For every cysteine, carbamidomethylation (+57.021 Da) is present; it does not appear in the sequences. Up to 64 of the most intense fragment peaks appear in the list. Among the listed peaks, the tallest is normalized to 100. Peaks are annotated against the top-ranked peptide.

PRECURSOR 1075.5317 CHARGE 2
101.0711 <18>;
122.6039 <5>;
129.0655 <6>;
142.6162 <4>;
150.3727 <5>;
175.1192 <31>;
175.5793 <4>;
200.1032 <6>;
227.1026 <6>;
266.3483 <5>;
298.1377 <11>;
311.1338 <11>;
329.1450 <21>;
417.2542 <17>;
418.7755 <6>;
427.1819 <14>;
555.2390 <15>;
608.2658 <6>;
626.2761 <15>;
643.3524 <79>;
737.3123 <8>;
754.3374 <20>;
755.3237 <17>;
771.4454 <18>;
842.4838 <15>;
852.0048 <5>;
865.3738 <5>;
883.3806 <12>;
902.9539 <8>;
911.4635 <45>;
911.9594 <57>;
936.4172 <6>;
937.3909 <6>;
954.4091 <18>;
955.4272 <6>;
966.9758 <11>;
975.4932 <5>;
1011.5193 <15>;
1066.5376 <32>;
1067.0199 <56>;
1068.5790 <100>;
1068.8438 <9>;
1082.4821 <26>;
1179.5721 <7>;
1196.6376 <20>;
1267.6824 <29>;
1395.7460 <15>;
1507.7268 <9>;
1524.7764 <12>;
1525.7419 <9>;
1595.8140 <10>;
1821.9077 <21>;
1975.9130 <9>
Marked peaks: 175.1192: y1; 417.2542: y4; 643.3524: y6; 771.4454: y7; 842.4838: y8; 1068.5790: y10; 1196.6376: y11; 1267.6824: y12; 1395.7460: y13; 1524.7764: y14; 1595.8140: y15; 1821.9077: y17; 911.4635: y17^2+; 975.4932: y18^2+; 329.1450: b3; 555.2390: b5; 626.2761: b6; 755.3237: b7; 883.3806: b8; 954.4091: b9; 1082.4821: b10; 1507.7268: b14; 1975.9130: b19; 902.9539: y17-17^2+; 966.9758: y18-17^2+; 311.1338: b3-18; 608.2658: b6-18; 737.3123: b7-18; 865.3738: b8-18; 936.4172: b9-18; 937.3909: b9-17; 1066.5376: prec-18^2+; 1067.0199: prec-17^2+; 200.1032: int AQ; 227.1026: int PE; 298.1377: int PEA; 427.1819: int PEAE; 101.0711: Imm-Q; 911.9594: y17^2+ M+1
Top candidate: EAQPEAEQAQPEAKPEGGKR
Conf.: 0.99
Formula: C89H144N28O34
Theoretical neutral mass: 2149.0400 Da
Mass error: +4.1 ppm
Share of listed intensity explained: 89%
Bonds covered: 13 of 19
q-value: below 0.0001
Measured neutral mass: 2149.049 Da
Order taken from the database: E1-A2, P4-E5, P11-E12, P15-E16, G17-K19

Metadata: Proteins were cut into peptides with trypsin. Instrument: Orbitrap Exploris 480 (fragmentation by HCD).